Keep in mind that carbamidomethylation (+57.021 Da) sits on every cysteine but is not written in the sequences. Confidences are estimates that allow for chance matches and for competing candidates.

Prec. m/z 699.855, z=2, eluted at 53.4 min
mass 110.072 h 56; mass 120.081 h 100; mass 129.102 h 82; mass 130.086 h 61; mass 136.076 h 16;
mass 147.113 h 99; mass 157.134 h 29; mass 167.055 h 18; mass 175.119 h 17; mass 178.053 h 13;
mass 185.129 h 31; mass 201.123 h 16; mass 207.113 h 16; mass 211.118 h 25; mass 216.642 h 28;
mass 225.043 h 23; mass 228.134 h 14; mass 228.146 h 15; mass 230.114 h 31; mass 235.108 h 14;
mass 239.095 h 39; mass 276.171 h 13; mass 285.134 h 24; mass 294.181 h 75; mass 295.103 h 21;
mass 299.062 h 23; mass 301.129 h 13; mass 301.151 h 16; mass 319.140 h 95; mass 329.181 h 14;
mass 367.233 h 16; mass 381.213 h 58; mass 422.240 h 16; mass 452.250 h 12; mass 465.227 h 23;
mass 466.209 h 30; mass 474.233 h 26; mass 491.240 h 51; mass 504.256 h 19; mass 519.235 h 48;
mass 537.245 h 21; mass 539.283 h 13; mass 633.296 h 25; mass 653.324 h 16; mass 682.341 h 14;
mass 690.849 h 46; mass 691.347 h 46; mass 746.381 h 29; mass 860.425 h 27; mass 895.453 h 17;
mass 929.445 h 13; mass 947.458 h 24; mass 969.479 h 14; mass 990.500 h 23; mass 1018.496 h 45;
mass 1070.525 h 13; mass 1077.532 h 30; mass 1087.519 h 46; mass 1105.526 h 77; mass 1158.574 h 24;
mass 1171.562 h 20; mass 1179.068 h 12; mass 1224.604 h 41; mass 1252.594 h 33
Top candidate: ARFEEINSASFK 0.99
Mods: none | Calculated monoisotopic mass: 1397.6939 Da | Explained intensity: 61% | Backbone bonds with an ion: 9 of 11 | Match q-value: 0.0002 | Neutral mass: 1397.695 Da | Residues whose order the peaks leave open: A1-R2, F3-E4
Assigned peaks: {"y1": 147.113, "y2": 294.181, "y3": 381.213, "y4": 452.250, "y5": 539.283, "y6": 653.324, "y8": 895.453, "y10": 1171.562, "b2": 228.146, "b4": 504.256, "b5": 633.296, "b6": 746.381, "b7": 860.425, "b8": 947.458, "b8^2": 474.233, "b9": 1018.496, "b10": 1105.526, "b11": 1252.594, "y1-H2O": 129.102, "y1-NH3": 130.086, "y2-H2O": 276.171, "b2-NH3": 211.118, "b8-H2O": 929.445, "b8-H2O^2": 465.227, "b10-H2O": 1087.519, "a9": 990.500, "a10": 1077.532, "a11": 1224.604, "precursor-H2O^2": 690.849, "precursor-NH3^2": 691.347, "internal-SF-CO": 207.113, "internal-IN": 228.134, "internal-SF": 235.108, "immonium F": 120.081}

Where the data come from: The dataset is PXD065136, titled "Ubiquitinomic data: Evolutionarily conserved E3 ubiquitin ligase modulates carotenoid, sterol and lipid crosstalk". The biological material was derived from Phaffia rhodozyma. Digestion was done with trypsin. Recorded with HCD fragmentation (instrument: Q Exactive HF-X).